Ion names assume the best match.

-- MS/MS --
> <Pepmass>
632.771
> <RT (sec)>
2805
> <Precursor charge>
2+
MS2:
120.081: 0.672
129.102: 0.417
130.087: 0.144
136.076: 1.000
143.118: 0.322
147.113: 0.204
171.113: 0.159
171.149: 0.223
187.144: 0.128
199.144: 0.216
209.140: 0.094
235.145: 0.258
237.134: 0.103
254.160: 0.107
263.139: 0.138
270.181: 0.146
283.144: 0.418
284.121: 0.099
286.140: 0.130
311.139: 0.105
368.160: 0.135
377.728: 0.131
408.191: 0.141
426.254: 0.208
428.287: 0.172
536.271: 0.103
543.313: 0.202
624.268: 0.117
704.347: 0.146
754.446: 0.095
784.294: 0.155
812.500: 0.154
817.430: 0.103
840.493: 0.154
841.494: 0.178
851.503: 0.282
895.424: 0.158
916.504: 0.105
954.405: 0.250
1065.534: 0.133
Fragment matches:
y1	147.113
y3	408.191
y5	624.268
y6	784.294
y8	954.405
b2	311.139
b3	368.160
y1-H2O	129.102
y1-NH3	130.087
a2	283.144
internal GI-CO	143.118
internal GI	171.113
immonium F	120.081
immonium Y	136.076
Best hit: FYGIC[+57.0215]SEC[+57.0215]TK, 99%
Modifications: carbamidomethylation on C5 and carbamidomethylation on C8 | Chemical formula: C54H81N13O18S2 | Calculated monoisotopic mass: 1263.5264 Da | Explained intensity: 52% | Backbone bonds with an ion: 6 of 9 | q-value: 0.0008

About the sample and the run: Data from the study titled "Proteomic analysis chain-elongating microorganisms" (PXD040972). Proteins were subjected to digestion with trypsin. Spectra from Q Exactive, fragmentation method HCD.